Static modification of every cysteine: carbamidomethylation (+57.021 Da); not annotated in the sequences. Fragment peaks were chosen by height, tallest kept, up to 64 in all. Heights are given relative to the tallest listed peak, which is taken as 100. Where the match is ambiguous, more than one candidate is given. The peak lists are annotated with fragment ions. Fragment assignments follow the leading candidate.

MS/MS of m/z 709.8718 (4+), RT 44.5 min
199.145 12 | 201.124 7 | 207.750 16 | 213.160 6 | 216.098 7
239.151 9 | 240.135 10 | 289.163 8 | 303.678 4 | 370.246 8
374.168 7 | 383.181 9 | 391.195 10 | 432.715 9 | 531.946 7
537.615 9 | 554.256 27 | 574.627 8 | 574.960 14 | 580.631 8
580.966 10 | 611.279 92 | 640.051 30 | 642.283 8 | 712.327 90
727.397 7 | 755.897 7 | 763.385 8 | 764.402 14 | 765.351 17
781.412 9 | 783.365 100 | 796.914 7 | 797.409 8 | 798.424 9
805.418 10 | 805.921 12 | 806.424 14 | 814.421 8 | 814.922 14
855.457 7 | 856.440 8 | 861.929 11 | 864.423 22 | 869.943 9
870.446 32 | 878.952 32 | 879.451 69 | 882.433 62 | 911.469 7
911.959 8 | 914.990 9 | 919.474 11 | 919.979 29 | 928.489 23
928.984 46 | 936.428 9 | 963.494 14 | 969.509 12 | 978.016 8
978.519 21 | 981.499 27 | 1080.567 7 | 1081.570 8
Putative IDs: unknown
Observed mass: 2835.458 Da

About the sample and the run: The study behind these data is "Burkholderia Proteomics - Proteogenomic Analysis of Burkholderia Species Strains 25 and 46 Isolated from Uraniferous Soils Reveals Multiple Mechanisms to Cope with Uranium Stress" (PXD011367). Source organism: Burkholderia sp. H5.7(2011). Experimental condition: strain: SRS-46; genome: SAMN08567954; material: cells; treatment: uranyl nitrate; dose: 1000 µM uranium; time: 1 day; medium: 4 M medium with 0.04% yeast extract. The digesting enzyme was trypsin. The instrument used was Q Exactive.